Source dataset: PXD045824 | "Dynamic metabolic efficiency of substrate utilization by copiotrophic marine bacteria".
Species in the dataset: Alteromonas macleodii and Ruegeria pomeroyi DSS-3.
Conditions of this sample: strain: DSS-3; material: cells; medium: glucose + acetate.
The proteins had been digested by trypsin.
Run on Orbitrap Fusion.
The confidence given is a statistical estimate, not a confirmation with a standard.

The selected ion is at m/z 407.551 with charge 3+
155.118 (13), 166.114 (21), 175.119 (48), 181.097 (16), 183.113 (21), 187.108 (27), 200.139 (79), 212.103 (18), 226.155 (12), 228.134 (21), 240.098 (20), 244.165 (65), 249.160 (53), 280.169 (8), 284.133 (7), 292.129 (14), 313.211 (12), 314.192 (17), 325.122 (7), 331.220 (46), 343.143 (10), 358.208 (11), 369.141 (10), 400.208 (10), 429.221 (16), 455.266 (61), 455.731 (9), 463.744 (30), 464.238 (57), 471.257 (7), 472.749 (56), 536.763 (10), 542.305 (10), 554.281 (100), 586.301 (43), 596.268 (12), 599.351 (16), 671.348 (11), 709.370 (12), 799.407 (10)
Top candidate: LYQQELDRR (99%)
Modifications: none
Intensity explained: 51%
Protein: Peptide chain release factor 2 (prfB, Q5LQA8)
Species: Ruegeria pomeroyi
Order not fixed by the main ion series: Q3-E5, L6-D7
Fragment annotation: 175.119 = y1+ +R, 331.220 = y2+ +R, 166.114 = y2++, 280.169 = y4++ +LD, 472.749 = y7++ +QQE, 554.281 = y8++ +Y, 313.211 = y2-H2O+, 314.192 = y2-NH3+, 429.221 = y3-NH3+, 542.305 = y4-NH3+, 671.348 = y5-NH3+, 799.407 = y6-NH3+, 400.208 = y6-NH3++, 463.744 = y7-H2O++, 464.238 = y7-NH3++, 249.160 = a2+, 292.129 = internal YQ